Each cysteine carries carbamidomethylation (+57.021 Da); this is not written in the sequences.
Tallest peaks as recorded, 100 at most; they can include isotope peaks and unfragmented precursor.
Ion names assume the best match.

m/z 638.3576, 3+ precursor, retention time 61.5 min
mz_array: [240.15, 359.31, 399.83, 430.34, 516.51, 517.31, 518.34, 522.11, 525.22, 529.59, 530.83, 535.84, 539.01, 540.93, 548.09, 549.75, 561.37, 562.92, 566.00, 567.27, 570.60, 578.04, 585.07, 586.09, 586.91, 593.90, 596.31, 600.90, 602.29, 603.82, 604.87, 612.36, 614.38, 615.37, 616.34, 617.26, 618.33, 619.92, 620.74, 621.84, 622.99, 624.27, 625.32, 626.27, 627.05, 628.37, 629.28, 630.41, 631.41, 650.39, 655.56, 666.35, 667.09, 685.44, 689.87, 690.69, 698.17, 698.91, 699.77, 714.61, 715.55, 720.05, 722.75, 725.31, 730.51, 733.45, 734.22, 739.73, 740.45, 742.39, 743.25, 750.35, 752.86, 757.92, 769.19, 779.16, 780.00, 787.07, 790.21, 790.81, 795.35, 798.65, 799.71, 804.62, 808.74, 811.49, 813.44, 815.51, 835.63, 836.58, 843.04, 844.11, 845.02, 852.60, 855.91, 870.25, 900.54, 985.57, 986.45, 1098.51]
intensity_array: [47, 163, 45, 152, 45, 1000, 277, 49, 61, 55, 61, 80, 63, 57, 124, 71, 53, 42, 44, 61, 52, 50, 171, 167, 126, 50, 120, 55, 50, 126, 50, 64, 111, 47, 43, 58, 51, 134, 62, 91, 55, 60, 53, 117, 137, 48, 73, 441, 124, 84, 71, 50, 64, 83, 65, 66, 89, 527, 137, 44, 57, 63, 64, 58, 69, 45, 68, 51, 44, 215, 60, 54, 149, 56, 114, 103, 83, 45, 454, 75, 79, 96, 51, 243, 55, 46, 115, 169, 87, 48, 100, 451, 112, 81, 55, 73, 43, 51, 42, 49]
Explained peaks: 359.31: y_3, 430.34: y_4, 517.31: y_5, 518.34: y_5 M+1, 596.31: b_5-H2O, 614.38: b_5, 615.37: b_5 M+1, 630.41: y_6, 631.41: y_6 M+1, 650.39: y_12^2, 698.91: b_12^2, 740.45: y_7-H2O, 742.39: b_6 or b_13^2, 804.62: b_15-H2O^2, 813.44: b_15^2, 815.51: y_8, 844.11: y_15^2, 900.54: y_16^2, 985.57: b_8, 1098.51: b_9
Candidate: LLEEEQKDLGQISAAIR
Estimated probability: 99%
Mods: none | Monoisotopic mass: 1912.0266 Da | Backbone bonds with an ion: 10 of 16 | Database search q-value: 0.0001 | Observed mass: 1912.051 Da

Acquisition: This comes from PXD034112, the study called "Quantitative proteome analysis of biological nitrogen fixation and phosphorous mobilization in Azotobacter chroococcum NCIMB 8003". Recorded for this sample: organism: Azotobacter chroococcum; strain: NCIMB 8003; material: cells. Cleavage enzyme: trypsin. The instrument in this experiment was Orbitrap Fusion; ions were fragmented by CID. Fragment tolerance: 0.5 m/z.